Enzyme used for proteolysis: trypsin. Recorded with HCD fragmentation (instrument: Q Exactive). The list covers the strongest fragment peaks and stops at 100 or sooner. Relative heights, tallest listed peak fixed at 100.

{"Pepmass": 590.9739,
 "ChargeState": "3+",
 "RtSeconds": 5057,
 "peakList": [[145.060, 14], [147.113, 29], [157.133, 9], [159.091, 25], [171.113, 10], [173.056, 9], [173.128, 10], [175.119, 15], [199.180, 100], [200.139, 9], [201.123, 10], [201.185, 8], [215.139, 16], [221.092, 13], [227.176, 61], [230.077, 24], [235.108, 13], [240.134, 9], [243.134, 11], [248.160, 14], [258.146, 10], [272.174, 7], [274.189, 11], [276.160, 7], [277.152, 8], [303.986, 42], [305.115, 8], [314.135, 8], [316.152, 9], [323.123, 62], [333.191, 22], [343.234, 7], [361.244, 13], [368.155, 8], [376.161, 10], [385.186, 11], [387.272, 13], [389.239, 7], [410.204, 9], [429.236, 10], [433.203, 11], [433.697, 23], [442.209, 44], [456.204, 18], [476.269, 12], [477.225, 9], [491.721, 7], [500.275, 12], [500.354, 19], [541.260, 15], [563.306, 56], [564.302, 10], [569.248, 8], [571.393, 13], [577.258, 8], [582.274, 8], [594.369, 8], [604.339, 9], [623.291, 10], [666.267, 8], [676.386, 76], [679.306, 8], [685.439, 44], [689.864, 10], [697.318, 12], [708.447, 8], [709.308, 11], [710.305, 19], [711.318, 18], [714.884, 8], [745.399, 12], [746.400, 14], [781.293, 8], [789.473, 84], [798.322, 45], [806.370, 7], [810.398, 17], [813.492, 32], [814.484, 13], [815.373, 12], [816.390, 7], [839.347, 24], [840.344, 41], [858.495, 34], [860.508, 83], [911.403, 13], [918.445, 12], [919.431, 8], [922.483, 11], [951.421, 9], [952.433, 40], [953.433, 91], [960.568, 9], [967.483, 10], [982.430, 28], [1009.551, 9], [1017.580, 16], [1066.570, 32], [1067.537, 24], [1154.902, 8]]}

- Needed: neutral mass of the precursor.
  Neutral mass = 3 × (m/z − 1.00728) = 1769.900 Da.

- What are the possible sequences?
  1. N[Deamidated]GGLGHM[Oxidation]NIALLSDLTK, 0.95

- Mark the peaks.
  y7 (789.473); y8 (860.508); y6 (676.386); y5 (563.306); b8 (798.322); y1 (147.113); b10 (982.430); b3 (230.077); b9^2+ (456.204); a2 (145.060); y2 (248.160); y3 (361.244); b9 (911.403); b14-NH3^2+ (697.318); b10-CH4SO (918.445); y4 (476.269); internal-LLSD (429.236); b2 (173.056); internal-LSD (316.152); b7-H2O (666.267); y13^2+ (714.884); b8-NH3 (781.293); b10^2+ (491.721); y3-H2O (343.234)

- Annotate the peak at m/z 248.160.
  The ion observed at m/z 248.160 is y2. It represents the last 2 residues (TK), charge 1+.

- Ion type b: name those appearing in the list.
  b2, b3, b8, b9 and b10.

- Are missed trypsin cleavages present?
  The peptide contains none.

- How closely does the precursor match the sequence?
  A theoretical m/z of 590.9733 puts the error at +1.0 ppm.